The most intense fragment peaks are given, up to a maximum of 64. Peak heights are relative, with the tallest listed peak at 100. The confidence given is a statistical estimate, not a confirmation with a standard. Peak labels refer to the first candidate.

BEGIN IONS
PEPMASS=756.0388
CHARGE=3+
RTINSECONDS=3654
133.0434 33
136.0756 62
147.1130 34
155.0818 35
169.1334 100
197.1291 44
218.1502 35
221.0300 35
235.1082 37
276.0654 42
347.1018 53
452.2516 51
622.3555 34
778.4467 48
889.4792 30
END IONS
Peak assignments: 133.0434 a1, 147.1130 y1, 155.0818 int GP, 169.1334 int PV-CO, 197.1291 int PV, 218.1502 y2, 235.1082 int FS, 276.0654 b2, 347.1018 b3, 452.2516 y4, 622.3555 y6, 778.4467 y8, 889.4792 y9-NH3
ID: C[Carbamidomethyl]DAC[Carbamidomethyl]PVGFSGPVLQGVGISFAK
Estimated confidence: good, 90%
Modifications: carbamidomethylation on C1 and carbamidomethylation on C4
Formula: C100H156N26O30S2
Calculated monoisotopic mass: 2265.0922 Da
Precursor mass error: +1.0 ppm
Matched intensity: 86%
Protein match: Thrombospondin-4 (THBS4, F7E0P3)
Organism: Equus caballus
Observed mass: 2265.095 Da
Stretches of unproven order: C1-D2, C4-Q14, G15-V16, G17-I18, S19-F20

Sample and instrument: The sample was sourced from Equus caballus. Protease for the digest: trypsin. These spectra were measured on Q Exactive.